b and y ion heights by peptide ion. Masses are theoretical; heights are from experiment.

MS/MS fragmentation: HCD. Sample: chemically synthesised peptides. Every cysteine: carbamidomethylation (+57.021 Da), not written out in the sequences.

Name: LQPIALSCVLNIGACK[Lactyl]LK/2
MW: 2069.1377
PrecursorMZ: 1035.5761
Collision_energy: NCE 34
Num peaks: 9
147.113 24 y1
242.150 100 b2
260.197 12 y2
339.203 25 b3
452.287 10 b4
460.313 26 y3
523.324 15 b5
636.408 9 b6
748.402 22 y6

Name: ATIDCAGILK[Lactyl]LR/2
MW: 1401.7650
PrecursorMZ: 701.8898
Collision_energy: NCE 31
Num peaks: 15
173.092 49 b2
175.119 70 y1
288.203 46 y2
386.258 3 y6²⁺
401.203 9 b4
488.319 34 y3
501.792 6 y8²⁺
601.403 69 y4
614.834 3 b11²⁺
615.847 3 y10²⁺
689.292 1 b7
714.487 8 y5
771.509 100 y6
802.376 2 b8
842.546 49 y7

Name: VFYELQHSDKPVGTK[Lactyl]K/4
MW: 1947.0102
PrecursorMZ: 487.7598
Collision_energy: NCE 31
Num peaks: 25
147.113 44 y1
247.144 28 b2
347.229 36 y2
351.213 73 y6²⁺
415.261 5 y7²⁺
448.277 1 y3
470.596 6 y12³⁺
505.298 57 y4
516.290 46 y9²⁺
567.965 54 y14³⁺
584.820 57 y10²⁺
601.309 6 b15³⁺
604.366 22 y5
616.988 11 y15³⁺
648.849 19 y11²⁺
701.419 52 y6
705.391 62 y12²⁺
722.367 1 b12²⁺
769.912 100 y13²⁺
780.393 3 b6
829.514 9 y7
851.444 12 y14²⁺
944.541 6 y8
1031.573 19 y9
1168.632 7 y10

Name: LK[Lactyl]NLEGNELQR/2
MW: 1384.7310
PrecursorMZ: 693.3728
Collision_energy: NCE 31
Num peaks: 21
175.119 22 y1
303.178 12 y2
314.207 67 b2
416.262 12 y3
421.224 1 b7²⁺
428.250 50 b3
479.751 1 y8²⁺
536.773 1 y9²⁺
541.334 8 b4
545.304 6 y4
606.317 1 b10²⁺
636.831 3 y10²⁺
659.347 5 y5
670.377 1 b5
716.369 59 y6
727.398 1 b6
845.411 53 y7
958.495 27 y8
970.484 2 b8
1072.538 100 y9
1272.654 4 y10

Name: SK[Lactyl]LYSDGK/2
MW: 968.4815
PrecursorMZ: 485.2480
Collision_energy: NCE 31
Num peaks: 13
147.113 28 y1
204.134 47 y2
288.155 71 b2
319.161 10 y3
326.171 3 b5²⁺
401.239 39 b3
406.193 35 y4
412.195 3 b7²⁺
441.732 8 y7²⁺
564.303 1 b4
569.257 61 y5
682.341 100 y6
882.457 6 y7

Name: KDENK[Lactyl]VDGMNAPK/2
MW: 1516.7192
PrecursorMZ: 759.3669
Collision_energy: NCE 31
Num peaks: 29
147.113 26 y1
244.129 16 b2
244.166 100 y2
309.157 1 y6²⁺
373.172 9 b3
393.703 1 b6²⁺
429.246 7 y4
479.727 1 b8²⁺
487.215 4 b4
516.263 4 y9²⁺
545.248 1 b9²⁺
560.286 4 y5
617.308 21 y6
637.788 7 b11²⁺
686.314 1 b12²⁺
687.331 6 b5
695.319 2 y12²⁺
732.334 27 y7
786.399 14 b6
831.403 30 y8
901.426 19 b7
958.448 3 b8
1031.519 9 y9
1089.488 6 b9
1145.562 5 y10
1203.531 8 b10
1274.568 30 b11
1371.621 1 b12
1389.631 11 y12

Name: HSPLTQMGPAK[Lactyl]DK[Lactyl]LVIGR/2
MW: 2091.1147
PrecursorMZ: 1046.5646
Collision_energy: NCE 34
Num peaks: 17
175.119 100 y1
225.098 53 b2
232.140 40 y2
345.224 9 y3
557.377 7 y5
664.341 7 b6
757.493 31 y6
829.451 10 y14²⁺
872.520 11 y7
934.519 10 y16²⁺
1072.636 11 y8
1240.726 30 y10
1297.747 57 y11
1428.788 32 y12
1556.846 10 y13
1657.894 25 y14
1868.031 24 y16

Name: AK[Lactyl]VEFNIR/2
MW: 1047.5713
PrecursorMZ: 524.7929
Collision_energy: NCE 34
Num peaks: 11
175.119 7 y1
272.160 34 b2
288.203 3 y2
371.229 4 b3
402.246 4 y3
489.274 2 y7²⁺
500.271 1 b4
549.314 21 y4
678.357 48 y5
777.425 100 y6
977.541 2 y7

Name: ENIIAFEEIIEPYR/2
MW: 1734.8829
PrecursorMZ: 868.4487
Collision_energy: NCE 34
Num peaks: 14
175.119 78 y1
244.093 100 b2
357.177 69 b3
435.235 66 y3
470.261 13 b4
564.278 26 y4
677.362 16 y5
790.446 16 y6
919.488 19 y7
946.452 14 b8
1048.531 20 y8
1195.599 29 y9
1266.636 44 y10
1379.721 12 y11